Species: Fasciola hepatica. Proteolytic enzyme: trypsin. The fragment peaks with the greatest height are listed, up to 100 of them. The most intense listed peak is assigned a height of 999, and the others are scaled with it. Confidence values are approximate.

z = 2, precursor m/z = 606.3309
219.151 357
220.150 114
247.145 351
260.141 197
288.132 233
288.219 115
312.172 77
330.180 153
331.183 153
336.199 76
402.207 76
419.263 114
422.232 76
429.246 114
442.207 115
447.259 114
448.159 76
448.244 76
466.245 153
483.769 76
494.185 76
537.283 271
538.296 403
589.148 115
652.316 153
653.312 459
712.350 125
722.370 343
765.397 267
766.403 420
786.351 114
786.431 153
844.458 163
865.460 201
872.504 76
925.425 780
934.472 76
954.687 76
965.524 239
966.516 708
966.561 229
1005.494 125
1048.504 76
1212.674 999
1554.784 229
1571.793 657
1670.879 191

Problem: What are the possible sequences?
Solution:
1. FVTVIDAPGHR, secure

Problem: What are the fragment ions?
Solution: 219.151 = a2; 247.145 = b2; 330.180 = b3-H2O; 419.263 = a4; 429.246 = b4-H2O; 447.259 = b4; 448.244 = y4-H2O; 466.245 = y4; 537.283 = y5; 652.316 = y6; 765.397 = y7; 965.524 = y9